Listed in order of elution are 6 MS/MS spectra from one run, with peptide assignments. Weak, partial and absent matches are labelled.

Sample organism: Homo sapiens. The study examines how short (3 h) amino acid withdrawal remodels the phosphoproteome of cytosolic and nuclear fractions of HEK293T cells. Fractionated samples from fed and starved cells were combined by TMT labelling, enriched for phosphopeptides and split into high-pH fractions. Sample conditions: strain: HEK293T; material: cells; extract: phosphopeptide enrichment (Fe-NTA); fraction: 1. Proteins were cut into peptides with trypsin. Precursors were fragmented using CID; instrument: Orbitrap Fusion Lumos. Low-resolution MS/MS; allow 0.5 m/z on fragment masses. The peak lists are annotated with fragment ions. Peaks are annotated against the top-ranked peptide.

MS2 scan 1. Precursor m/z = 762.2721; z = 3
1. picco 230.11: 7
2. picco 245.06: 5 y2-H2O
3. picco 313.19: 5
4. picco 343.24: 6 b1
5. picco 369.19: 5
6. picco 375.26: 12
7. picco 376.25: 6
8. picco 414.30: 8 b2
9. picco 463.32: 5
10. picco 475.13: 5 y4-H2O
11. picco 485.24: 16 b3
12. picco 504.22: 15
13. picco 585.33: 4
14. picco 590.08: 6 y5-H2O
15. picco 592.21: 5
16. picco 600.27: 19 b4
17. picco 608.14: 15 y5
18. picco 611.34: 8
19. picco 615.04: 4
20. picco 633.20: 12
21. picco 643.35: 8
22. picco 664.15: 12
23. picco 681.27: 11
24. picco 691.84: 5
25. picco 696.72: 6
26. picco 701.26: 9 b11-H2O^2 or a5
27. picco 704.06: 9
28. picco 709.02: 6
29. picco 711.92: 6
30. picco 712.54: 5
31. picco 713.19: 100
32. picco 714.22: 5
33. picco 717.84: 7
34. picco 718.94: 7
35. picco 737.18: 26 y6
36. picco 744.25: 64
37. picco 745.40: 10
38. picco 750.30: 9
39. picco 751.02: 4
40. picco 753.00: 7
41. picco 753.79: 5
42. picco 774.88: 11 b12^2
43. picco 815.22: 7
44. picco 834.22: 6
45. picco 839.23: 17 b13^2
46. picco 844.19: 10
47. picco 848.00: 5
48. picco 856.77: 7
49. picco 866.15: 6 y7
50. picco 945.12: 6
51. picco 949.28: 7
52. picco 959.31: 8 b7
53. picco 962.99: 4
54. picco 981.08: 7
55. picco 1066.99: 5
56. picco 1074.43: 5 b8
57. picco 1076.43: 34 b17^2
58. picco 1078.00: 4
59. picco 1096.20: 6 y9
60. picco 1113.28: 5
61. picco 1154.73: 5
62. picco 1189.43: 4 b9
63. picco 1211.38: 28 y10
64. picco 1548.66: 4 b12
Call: [+229.1629]-LAADEDDDDDDEEDDDED, 0.99
Molecular formula: C84[13C]4H126N19[15N]O51
Precursor error: -1.8 ppm
Protein match: Nucleophosmin (NPM1, P06748)
Organism: Homo sapiens

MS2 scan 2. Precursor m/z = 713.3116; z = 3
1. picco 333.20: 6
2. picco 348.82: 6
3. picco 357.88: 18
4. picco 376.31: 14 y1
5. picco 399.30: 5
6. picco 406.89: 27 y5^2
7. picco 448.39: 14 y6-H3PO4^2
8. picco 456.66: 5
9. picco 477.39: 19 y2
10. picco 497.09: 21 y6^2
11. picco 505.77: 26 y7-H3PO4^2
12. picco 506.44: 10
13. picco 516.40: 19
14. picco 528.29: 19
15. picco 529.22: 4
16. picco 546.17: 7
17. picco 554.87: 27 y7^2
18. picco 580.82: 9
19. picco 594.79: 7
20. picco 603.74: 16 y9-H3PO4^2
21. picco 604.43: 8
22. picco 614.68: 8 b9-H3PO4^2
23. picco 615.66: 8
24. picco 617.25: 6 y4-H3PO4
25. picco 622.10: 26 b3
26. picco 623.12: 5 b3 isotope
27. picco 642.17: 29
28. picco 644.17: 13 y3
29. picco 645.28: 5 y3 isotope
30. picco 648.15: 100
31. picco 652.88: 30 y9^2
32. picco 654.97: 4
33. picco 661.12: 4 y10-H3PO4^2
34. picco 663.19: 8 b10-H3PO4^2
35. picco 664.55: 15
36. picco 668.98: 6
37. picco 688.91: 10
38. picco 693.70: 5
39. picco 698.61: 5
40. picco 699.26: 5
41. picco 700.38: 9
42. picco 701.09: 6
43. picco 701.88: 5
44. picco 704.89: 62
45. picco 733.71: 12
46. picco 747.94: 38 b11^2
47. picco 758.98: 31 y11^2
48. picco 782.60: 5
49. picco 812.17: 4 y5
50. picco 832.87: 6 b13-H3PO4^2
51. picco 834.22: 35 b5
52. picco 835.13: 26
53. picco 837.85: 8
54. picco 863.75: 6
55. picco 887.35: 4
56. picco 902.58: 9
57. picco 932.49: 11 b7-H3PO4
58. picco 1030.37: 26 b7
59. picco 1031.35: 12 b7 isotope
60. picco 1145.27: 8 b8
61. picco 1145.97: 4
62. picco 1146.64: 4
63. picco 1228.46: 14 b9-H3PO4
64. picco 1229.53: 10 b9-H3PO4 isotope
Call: [+229.1629]-S[+79.9663]PQPDPVDT[+79.9663]PAS[+79.9663]TK[+229.1629], 0.90
Molecular formula: C77[13C]8H141N18[15N]2O37P3
Precursor error: -2.7 ppm
Protein match: Proliferation marker protein Ki-67 (MKI67, P46013)
Organism: Homo sapiens

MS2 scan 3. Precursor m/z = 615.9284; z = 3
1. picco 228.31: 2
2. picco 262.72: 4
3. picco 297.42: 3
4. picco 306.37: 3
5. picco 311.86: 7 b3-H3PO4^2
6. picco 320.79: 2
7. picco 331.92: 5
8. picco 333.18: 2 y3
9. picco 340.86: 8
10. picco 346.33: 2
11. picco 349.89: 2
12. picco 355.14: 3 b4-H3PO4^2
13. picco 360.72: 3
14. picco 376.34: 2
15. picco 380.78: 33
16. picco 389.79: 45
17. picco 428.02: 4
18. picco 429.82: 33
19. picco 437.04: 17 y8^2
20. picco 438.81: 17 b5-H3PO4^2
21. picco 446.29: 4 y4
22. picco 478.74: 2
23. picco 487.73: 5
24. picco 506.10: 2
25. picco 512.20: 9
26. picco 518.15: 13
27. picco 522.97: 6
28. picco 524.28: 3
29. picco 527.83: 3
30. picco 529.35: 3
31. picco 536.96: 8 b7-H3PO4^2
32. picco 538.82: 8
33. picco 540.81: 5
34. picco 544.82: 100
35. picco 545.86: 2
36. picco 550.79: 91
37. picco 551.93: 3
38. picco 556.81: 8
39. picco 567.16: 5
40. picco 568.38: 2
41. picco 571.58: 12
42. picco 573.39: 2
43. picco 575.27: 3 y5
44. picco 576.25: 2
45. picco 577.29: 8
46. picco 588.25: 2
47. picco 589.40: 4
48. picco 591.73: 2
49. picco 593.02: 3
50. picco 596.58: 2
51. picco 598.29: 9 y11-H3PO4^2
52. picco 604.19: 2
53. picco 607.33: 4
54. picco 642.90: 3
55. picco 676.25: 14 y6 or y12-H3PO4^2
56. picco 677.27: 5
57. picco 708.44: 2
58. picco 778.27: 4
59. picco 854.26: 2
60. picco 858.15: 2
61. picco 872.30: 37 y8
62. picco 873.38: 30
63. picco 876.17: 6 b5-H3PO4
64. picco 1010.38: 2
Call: [+229.1629]-S[+79.9663]RS[+79.9663]SS[+79.9663]PVTELASR, 0.80; alternatively [+229.1629]-S[+79.9663]RSS[+79.9663]S[+79.9663]PVTELASR, 0.15
Protein match: Serine/arginine repetitive matrix protein 2 (SRRM2, Q9UQ35)
Organism: Homo sapiens

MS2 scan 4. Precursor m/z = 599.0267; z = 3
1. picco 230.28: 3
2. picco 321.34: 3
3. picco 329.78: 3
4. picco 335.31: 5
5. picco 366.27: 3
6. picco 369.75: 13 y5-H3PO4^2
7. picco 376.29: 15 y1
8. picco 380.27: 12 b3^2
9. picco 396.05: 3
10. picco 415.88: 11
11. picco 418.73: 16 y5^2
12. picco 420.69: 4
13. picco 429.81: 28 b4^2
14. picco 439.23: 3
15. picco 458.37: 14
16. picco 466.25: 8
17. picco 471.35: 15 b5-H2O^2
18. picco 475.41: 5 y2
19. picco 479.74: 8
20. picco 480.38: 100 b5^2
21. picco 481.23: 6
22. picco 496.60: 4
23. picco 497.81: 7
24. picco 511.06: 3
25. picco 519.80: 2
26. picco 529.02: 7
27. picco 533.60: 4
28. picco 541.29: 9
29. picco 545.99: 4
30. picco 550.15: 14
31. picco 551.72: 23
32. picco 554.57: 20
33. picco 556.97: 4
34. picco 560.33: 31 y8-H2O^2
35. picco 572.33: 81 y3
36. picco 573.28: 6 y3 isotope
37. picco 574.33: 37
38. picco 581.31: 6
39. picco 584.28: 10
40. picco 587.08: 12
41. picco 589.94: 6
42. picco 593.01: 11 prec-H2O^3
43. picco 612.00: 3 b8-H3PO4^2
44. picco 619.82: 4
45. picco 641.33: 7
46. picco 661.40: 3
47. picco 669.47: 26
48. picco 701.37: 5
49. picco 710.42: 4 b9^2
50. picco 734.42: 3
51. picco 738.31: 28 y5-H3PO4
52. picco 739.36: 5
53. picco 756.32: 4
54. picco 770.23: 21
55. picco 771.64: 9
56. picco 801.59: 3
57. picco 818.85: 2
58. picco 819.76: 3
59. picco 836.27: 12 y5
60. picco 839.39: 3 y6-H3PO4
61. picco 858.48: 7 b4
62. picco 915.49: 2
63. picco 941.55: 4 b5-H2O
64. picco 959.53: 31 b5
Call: [+229.1629]-K[+229.1629]ATVTPS[+79.9663]PVK[+229.1629], 0.99
Molecular formula: C70[13C]12H143N15[15N]3O23P
Precursor error: -2.3 ppm
Protein match: Nuclear ubiquitous casein and cyclin-dependent kinase substrate 1 (NUCKS1, Q9H1E3)
Organism: Homo sapiens

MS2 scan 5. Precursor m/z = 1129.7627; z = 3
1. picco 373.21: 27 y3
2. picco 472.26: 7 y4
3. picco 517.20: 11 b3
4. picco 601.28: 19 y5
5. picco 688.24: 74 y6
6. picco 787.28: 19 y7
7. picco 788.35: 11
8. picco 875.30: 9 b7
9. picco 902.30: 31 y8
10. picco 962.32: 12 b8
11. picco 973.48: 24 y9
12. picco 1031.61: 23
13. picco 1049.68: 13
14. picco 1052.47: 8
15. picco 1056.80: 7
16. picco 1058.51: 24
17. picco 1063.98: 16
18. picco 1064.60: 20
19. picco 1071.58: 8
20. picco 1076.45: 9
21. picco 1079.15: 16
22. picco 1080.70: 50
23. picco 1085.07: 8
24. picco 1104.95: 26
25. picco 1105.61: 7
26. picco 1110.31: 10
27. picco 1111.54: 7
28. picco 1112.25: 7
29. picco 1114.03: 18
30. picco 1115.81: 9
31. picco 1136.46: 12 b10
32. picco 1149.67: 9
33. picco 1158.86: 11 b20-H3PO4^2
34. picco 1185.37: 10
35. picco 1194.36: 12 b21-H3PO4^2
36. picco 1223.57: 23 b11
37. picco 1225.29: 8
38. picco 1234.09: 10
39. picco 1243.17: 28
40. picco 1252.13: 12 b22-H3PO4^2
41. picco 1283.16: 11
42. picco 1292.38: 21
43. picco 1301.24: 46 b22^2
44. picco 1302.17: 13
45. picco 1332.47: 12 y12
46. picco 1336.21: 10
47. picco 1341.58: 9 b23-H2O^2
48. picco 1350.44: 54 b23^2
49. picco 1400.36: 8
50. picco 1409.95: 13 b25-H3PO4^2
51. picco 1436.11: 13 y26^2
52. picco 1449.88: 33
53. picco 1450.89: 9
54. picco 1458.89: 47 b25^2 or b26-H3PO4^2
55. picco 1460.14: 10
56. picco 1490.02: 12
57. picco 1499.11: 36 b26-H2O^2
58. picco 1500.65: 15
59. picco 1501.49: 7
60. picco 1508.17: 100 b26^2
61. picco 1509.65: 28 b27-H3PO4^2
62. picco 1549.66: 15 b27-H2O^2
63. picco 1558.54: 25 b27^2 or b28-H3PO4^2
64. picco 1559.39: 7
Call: [+229.1629]-VTSPSSSSSSSSS[+79.9663]DS[+79.9663]ES[+79.9663]DDEADVSEVTPR, 0.20; alternatively [+229.1629]-VTSPSSSSSSSS[+79.9663]S[+79.9663]DSES[+79.9663]DDEADVSEVTPR, 0.15; alternatively [+229.1629]-VTSPSSSSSSSS[+79.9663]SDS[+79.9663]ES[+79.9663]DDEADVSEVTPR, 0.15; alternatively [+229.1629]-VTSPSSSSSSSS[+79.9663]S[+79.9663]DS[+79.9663]ESDDEADVSEVTPR, 0.15; alternatively something unlisted, 0.35

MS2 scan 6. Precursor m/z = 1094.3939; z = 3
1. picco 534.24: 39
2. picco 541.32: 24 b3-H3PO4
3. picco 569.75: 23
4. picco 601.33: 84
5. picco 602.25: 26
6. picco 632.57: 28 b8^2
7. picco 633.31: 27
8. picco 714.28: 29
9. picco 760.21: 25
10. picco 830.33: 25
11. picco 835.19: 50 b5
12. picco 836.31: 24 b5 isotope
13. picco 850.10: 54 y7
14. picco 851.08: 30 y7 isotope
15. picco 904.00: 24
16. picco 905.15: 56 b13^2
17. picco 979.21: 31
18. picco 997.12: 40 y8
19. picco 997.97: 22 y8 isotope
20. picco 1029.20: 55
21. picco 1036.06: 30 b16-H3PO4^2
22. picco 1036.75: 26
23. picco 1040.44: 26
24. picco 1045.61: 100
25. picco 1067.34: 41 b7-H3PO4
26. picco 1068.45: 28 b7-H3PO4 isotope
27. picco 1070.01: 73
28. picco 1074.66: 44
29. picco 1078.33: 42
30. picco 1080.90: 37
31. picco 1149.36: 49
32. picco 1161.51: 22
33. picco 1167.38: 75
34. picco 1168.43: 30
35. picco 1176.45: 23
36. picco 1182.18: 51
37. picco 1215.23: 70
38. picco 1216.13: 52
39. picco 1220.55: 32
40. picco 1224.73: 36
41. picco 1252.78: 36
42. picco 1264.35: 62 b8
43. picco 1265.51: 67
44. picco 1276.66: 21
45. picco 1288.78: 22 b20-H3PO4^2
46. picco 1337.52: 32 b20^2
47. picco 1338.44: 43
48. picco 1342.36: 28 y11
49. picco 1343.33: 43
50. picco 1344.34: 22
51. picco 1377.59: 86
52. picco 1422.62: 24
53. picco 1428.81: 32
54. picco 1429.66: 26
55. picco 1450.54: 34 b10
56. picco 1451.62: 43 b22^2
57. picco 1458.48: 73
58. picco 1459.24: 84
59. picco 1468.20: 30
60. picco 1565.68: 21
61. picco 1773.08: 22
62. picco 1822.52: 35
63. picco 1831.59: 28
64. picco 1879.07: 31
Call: [+229.1629]-VET[+79.9663]PVS[+79.9663]YVGEDDEEDDDFNENDEDD at M+1, 0.85; alternatively something unlisted, 0.15
Molecular formula: C125[13C]4H185N28[15N]O67P2
Protein match: Transcription factor Dp-1 (TFDP1, Q14186)
Organism: Homo sapiens